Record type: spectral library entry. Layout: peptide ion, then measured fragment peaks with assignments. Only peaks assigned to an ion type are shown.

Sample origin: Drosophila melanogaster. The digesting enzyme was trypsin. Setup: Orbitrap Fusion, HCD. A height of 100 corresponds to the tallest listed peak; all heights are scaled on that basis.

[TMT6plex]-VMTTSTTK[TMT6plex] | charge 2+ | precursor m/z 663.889
(230.170,100%) = whole tag
(301.243,35%) = a1
(329.238,43%) = b1
(376.276,22%) = y1
(432.285,4%) = a2
(460.279,26%) = b2
(477.324,15%) = y2
(533.332,5%) = a3
(543.315,3%) = b3-H2O
(561.327,14%) = b3
(578.371,13%) = y3
(644.366,5%) = b4-H2O
(647.395,2%) = y4-H2O
(654.884,7%) = prec-H2O(2+)
(721.413,3%) = a5
(731.394,4%) = b5-H2O
(749.406,14%) = b5
(766.451,21%) = y5
(822.459,4%) = a6
(832.443,3%) = b6-H2O
(849.490,2%) = y6-H2O
(850.453,7%) = b6
(867.498,24%) = y6
(933.490,3%) = b7-H2O
(951.504,5%) = b7
(980.527,2%) = y7-H2O
(998.539,33%) = y7
ID confidence: 0.99

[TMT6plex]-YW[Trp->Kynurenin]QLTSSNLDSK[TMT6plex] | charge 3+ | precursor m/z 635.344
(147.076,3%) = int(SS-CO)
(157.061,8%) = int(SS-H2O)
(161.092,6%) = int(TS-CO)
(171.076,12%) = int(TS-H2O)
(175.071,5%) = int(SS)
(189.087,7%) = int(TS)
(197.128,7%) = int(LT-H2O)
(200.139,9%) = int(NL-CO)
(202.082,9%) = int(SN)
(215.139,5%) = int(LT)
(228.133,5%) = int(NL)
(230.169,53%) = whole tag
(289.113,3%) = int(SSN)
(365.238,8%) = a1
(376.275,30%) = y1
(393.233,23%) = b1
(463.307,99%) = y2
(560.324,10%) = y3-H2O
(578.334,100%) = y3
(583.307,43%) = b2
(673.406,3%) = y4-H2O
(683.370,22%) = a3
(691.418,22%) = y4
(711.365,90%) = b3
(788.434,5%) = y5-NH3
(796.455,9%) = a4
(805.461,11%) = y5
(824.450,29%) = b4
(875.467,4%) = y6-NH3
(892.494,5%) = y6
(907.488,6%) = b5-H2O
(925.496,12%) = b5
(962.499,5%) = y7-NH3
(979.525,8%) = y7
(994.517,4%) = b6-H2O
(1063.543,5%) = y8-NH3
(1081.559,6%) = b7-H2O
(1213.603,4%) = b8
(1214.607,5%) = b8 iso1
ID confidence: 0.90

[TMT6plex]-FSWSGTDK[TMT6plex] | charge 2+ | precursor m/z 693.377
(120.081,9%) = imm F
(159.091,8%) = imm W
(230.169,100%) = whole tag
(349.243,18%) = a1
(376.274,43%) = y1
(377.238,14%) = b1
(436.277,7%) = a2
(464.270,18%) = b2
(592.349,8%) = y3
(622.357,9%) = a3
(632.343,6%) = b3-H2O
(649.370,10%) = y4
(650.347,9%) = b3
(684.369,8%) = prec-H2O(2+)
(736.402,23%) = y5
(922.483,13%) = y6
(1009.514,17%) = y7
(1010.475,15%) = b7
ID confidence: 0.99

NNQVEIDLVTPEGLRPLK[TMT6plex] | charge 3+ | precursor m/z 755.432
(183.113,15%) = int(VT-H2O)
(201.123,35%) = int(VT)
(212.066,48%) = b2-NH3
(213.160,12%) = int(LV)
(229.093,67%) = b2
(229.118,60%) = int(VE)
(230.170,52%) = whole tag
(243.108,19%) = int(NQ)
(340.125,55%) = b3-NH3
(340.150,30%) = int(EID-H2O)
(342.202,16%) = int(VEI)
(357.151,100%) = b3
(358.160,32%) = int(EID)
(376.275,34%) = y1
(439.194,13%) = b4-NH3
(456.220,16%) = b4
(456.812,22%) = y6(2+)
(569.860,57%) = y8(2+)
(586.412,51%) = y3
(620.384,52%) = y9(2+)
(669.918,34%) = y10(2+)
(670.419,34%) = y10(2+) iso1
(726.459,41%) = y11(2+)
(726.962,63%) = y11(2+) iso1
(783.974,35%) = y12(2+)
(840.516,23%) = y13(2+)
(841.017,42%) = y13(2+) iso1
(905.038,14%) = y14(2+)
(912.620,18%) = y6
(1121.689,17%) = y8-NH3
(1138.712,62%) = y8
(1239.762,36%) = y9
(1240.762,42%) = y9 iso1
(1338.827,23%) = y10
ID confidence: 0.99